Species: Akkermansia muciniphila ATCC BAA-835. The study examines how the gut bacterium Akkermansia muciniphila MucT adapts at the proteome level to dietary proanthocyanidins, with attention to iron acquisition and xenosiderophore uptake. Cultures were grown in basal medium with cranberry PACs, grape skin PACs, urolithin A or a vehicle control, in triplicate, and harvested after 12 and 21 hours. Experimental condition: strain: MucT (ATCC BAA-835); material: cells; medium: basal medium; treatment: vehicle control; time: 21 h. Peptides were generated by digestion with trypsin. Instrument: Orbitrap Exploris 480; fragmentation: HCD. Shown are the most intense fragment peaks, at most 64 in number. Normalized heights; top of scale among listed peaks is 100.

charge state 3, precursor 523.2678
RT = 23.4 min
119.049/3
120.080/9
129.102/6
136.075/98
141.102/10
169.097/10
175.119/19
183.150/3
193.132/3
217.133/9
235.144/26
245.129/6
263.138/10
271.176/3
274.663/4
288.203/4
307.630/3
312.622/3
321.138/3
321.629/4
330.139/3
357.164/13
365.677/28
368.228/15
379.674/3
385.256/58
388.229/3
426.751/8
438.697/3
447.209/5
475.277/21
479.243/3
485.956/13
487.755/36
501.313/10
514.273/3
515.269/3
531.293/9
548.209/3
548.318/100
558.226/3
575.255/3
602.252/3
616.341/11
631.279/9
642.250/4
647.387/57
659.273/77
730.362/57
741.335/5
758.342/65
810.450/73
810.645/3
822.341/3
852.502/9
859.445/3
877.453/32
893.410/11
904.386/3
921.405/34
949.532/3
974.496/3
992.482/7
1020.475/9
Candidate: TDRDNGVYVYPLR [0.99]
Formula: C69H106N20O22; Mass error: +1.6 ppm; Explained intensity: 67%; Bond coverage: 8 of 12; Species: Akkermansia muciniphila; Neutral mass: 1566.782 Da; Residues the ladder does not order: T1-N5
Labelled peaks:
immonium Y: 136.075
y1: 175.119
y3++: 193.132
int VY-CO: 235.144
int VY: 263.138
y2-NH3: 271.176
y4++: 274.663
y2: 288.203
b6-H2O++: 321.138
b6-NH3++: 321.629
b6++: 330.139
y3-NH3: 368.228
b7++: 379.674
y3: 385.256
y4-NH3: 531.293
y4: 548.318
b5: 602.252
a6: 631.279
b6-NH3: 642.250
y5: 647.387
b6: 659.273
b7: 758.342
y6: 810.450
a8: 893.410
b8-NH3: 904.386
b8: 921.405
a9: 992.482
b9: 1020.475